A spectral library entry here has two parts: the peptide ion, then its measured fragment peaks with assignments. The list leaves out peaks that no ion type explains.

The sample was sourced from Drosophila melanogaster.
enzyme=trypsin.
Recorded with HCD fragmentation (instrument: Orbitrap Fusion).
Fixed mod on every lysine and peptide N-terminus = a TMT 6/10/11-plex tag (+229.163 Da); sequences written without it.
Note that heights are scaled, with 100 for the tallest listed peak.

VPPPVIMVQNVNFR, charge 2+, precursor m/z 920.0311
- 120.081:3 = Imm-F
- 158.092:1 = y1-NH3+
- 175.119:6 = y1+
- 230.170:100 = tag ion
- 294.181:7 = int. PPV
- 301.243:54 = a1+
- 305.160:1 = y2-NH3+
- 310.212:6 = int. PVI
- 322.187:1 = y2+
- 329.238:45 = b1+
- 342.176:2 = int. VQN
- 391.233:7 = int. PPPV
- 407.265:8 = int. PPVI
- 419.203:2 = y3-NH3+
- 426.291:5 = b2+
- 436.230:3 = y3+
- 441.253:4 = int. PVIM
- 504.317:6 = int. PPPVI
- 535.298:3 = y4+
- 538.305:4 = int. PPVIM
- 540.320:1 = int. PVIMV
- 632.312:2 = y5-NH3+
- 635.358:4 = int. PPPVIM
- 637.373:3 = int. PPVIMV
- 649.341:4 = y5+
- 658.860:1 = y11++
- 659.362:2 = y11++ isotope
- 668.376:2 = int. PVIMVQ
- 707.387:15 = y12++
- 707.888:21 = y12++ isotope
- 719.463:2 = b5+
- 755.912:2 = y13++
- 756.414:4 = y13++ isotope
- 760.370:1 = y6-NH3+
- 777.399:10 = y6+
- 832.550:1 = b6+
- 876.468:11 = y7+
- 1007.508:17 = y8+
- 1120.592:13 = y9+
- 1121.595:13 = y9+ isotope
- 1219.660:5 = y10+
- 1316.712:20 = y11+
- 1317.716:25 = y11+ isotope
- 1396.742:2 = y12-NH3+
- 1413.766:9 = y12+
- 1414.768:14 = y12+ isotope
- 1493.795:4 = y13-NH3+
- 1494.793:5 = y13-NH3+ isotope
- 1510.817:27 = y13+
Match confidence: 99%

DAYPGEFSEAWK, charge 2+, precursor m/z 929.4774
- 120.081:4 = Imm-F
- 136.076:2 = Imm-Y
- 155.082:3 = int. PG
- 159.092:5 = Imm-W
- 217.082:1 = int. SE
- 230.170:64 = tag ion
- 284.124:15 = int. PGE
- 288.119:2 = int. SEA
- 345.197:67 = b1+
- 346.139:1 = int. EFS-H2O
- 364.150:1 = int. EFS
- 376.275:49 = y1+
- 388.239:42 = a2+
- 416.234:100 = b2+
- 431.192:9 = int. PGEF
- 435.187:2 = int. FSEA
- 447.187:1 = int. YPGE
- 518.224:3 = int. PGEFS
- 551.302:56 = a3+
- 561.287:2 = b3-H2O+
- 562.355:39 = y2+
- 579.297:85 = b3+
- 633.392:34 = y3+
- 640.330:2 = y9++
- 647.267:5 = int. PGEFSE
- 676.350:5 = b4+
- 733.372:7 = b5+
- 744.425:2 = y4-H2O+
- 762.435:11 = y4+
- 831.456:2 = y5-H2O+
- 834.420:7 = a6+
- 849.467:19 = y5+
- 862.414:19 = b6+
- 920.470:3 = prec-H2O++
- 981.486:3 = a7+
- 996.535:15 = y6+
- 1009.483:7 = b7+
- 1068.519:2 = a8+
- 1078.502:2 = b8-H2O+
- 1096.514:6 = b8+
- 1125.585:3 = y7+
- 1182.599:8 = y8+
- 1197.562:4 = a9+
- 1207.546:3 = b9-H2O+
- 1225.557:13 = b9+
- 1261.641:4 = y9-H2O+
- 1268.599:2 = a10+
- 1279.651:49 = y9+
- 1296.594:8 = b10+
- 1442.715:4 = y10+
- 1454.678:2 = a11+
- 1482.674:2 = b11+
- 1513.753:4 = y11+
Match confidence: 99%

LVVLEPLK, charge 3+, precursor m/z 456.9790
- 183.149:13 = int. PL-CO
- 211.144:3 = int. PL
- 215.139:1 = int. LE-CO
- 230.170:23 = tag ion
- 243.133:2 = int. LE
- 293.709:14 = y3++
- 315.259:10 = a1+
- 343.254:32 = b1+
- 359.248:2 = y1-NH3+
- 376.275:69 = y1+
- 414.327:8 = a2+
- 442.322:73 = b2+
- 489.359:55 = y2+
- 513.396:10 = a3+
- 541.390:100 = b3+
- 568.400:1 = y3-H2O+
- 586.412:56 = y3+
- 626.480:4 = a4+
- 654.474:36 = b4+
- 697.444:8 = y4-H2O+
- 715.457:2 = y4+
- 755.522:4 = a5+
- 783.517:14 = b5+
Match confidence: 99%

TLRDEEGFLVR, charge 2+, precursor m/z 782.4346
- 120.081:11 = Imm-F
- 158.092:10 = y1-NH3+
- 175.119:81 = y1+
- 230.170:100 = tag ion
- 257.160:11 = y2-NH3+
- 274.187:6 = y2+
- 303.223:5 = a1+
- 331.217:14 = b1+
- 370.244:5 = y3-NH3+
- 444.302:7 = b2+
- 515.771:4 = b7++
- 583.376:5 = b3-NH3+
- 589.306:19 = b8++
- 591.361:25 = y5+
- 600.404:7 = b3+
- 645.847:12 = b9++
- 646.349:13 = b9++ isotope
- 698.403:11 = b4-NH3+
- 715.430:13 = b4+
- 720.403:14 = y6+
- 773.432:12 = prec-H2O++
- 773.926:68 = prec-NH3++
- 774.426:100 = prec-NH3++ isotope
- 816.477:5 = a5+
- 827.448:5 = b5-NH3+
- 844.472:8 = b5+
- 849.446:23 = y7+
- 964.473:12 = y8+
- 973.515:7 = b6+
- 1013.510:11 = b7-NH3+
- 1030.532:4 = b7+
- 1149.609:9 = a8+
- 1160.576:9 = b8-NH3+
- 1161.581:11 = b8-NH3+ isotope
- 1177.602:8 = b8+
- 1178.605:10 = b8+ isotope
- 1262.693:12 = a9+
- 1290.687:9 = b9+
- 1291.692:10 = b9+ isotope
Match confidence: 99%

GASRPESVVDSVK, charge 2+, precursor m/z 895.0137
- 230.170:50 = tag ion
- 287.191:4 = b1+
- 330.233:4 = a2+
- 358.228:7 = b2+
- 359.249:2 = y1-NH3+
- 376.275:52 = y1+
- 417.265:2 = a3+
- 445.261:5 = b3+
- 475.344:9 = y2+
- 544.364:2 = y3-H2O+
- 556.816:1 = b9++
- 562.376:90 = y3+
- 573.367:4 = a4+
- 584.335:13 = b4-NH3+
- 601.362:28 = b4+
- 614.330:23 = b10++
- 627.299:2 = int. PESVVD
- 648.841:2 = b11-H2O++
- 657.846:5 = b11++
- 660.376:2 = y4-NH3+
- 672.889:2 = y10++
- 677.403:13 = y4+
- 707.379:2 = b12++
- 776.471:7 = y5+
- 799.463:7 = a6+
- 810.431:5 = b6-NH3+
- 827.457:21 = b6+
- 875.540:3 = y6+
- 886.009:25 = prec-H2O++
- 886.503:87 = prec-NH3++
- 897.462:5 = b7-NH3+
- 914.489:3 = b7+
- 962.572:14 = y7+
- 985.563:5 = a8+
- 996.531:6 = b8-NH3+
- 1013.559:3 = b8+
- 1084.630:5 = a9+
- 1095.599:4 = b9-NH3+
- 1112.625:6 = b9+
- 1170.659:2 = y9-H2O+
- 1188.667:24 = y9+
- 1209.641:3 = b10-H2O+
- 1210.626:14 = b10-NH3+
- 1227.652:100 = b10+
- 1296.672:2 = b11-H2O+
- 1297.663:3 = b11-NH3+
- 1314.685:6 = b11+
- 1385.758:13 = a12+
- 1396.726:3 = b12-NH3+
- 1413.753:7 = b12+
Match confidence: 99%

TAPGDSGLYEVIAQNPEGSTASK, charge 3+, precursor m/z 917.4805
- 136.076:57 = Imm-Y
- 157.134:2 = int. IA-CO
- 185.129:4 = int. IA
- 185.165:4 = int. VI-CO
- 199.108:8 = int. PE-CO
- 200.103:7 = int. AQ
- 201.124:3 = int. EV-CO
- 212.103:2 = int. NP
- 213.160:3 = int. VI
- 227.103:10 = int. PE
- 229.119:3 = int. EV
- 230.170:30 = tag ion
- 243.109:6 = int. QN
- 249.160:2 = int. LY-CO
- 265.119:6 = int. YE-CO
- 270.109:4 = int. PGD
- 277.155:2 = int. LY
- 284.124:9 = int. PEG
- 293.113:41 = int. YE
- 303.223:2 = a1+
- 313.187:2 = int. IAQ
- 314.146:4 = int. AQN
- 323.135:2 = int. NPE-H2O
- 331.218:13 = b1+
- 341.146:2 = int. NPE
- 371.157:3 = int. PEGS
- 374.260:5 = a2+
- 376.276:26 = y1+
- 384.245:2 = b2-H2O+
- 392.182:5 = int. YEV
- 402.255:43 = b2+
- 406.198:3 = int. LYE
- 463.309:46 = y2+
- 494.270:3 = y8-H2O++
- 503.275:9 = y8++
- 527.247:3 = int. PGDSGL
- 534.346:33 = y3+
- 556.330:5 = b4+
- 617.383:2 = y4-H2O+
- 635.394:27 = y4+
- 671.358:43 = b5+
- 722.427:15 = y5+
- 758.391:9 = b6+
- 761.437:4 = y6-H2O+
- 779.448:43 = y6+
- 797.402:5 = b7-H2O+
- 815.412:82 = b7+
- 890.480:5 = y7-H2O+
- 900.502:14 = a8+
- 908.491:12 = y7+
- 928.496:100 = b8+
- 987.534:7 = y8-H2O+
- 1005.544:75 = y8+
- 1063.565:3 = a9+
- 1091.560:14 = b9+
- 1102.561:4 = y9-NH3+
- 1119.587:13 = y9+
- 1192.608:4 = a10+
- 1220.603:31 = b10+
- 1230.622:3 = y10-NH3+
- 1247.647:4 = y10+
- 1301.661:2 = b11-H2O+
- 1318.684:5 = y11+
- 1319.675:15 = b11+
- 1432.761:4 = b12+
Match confidence: 99%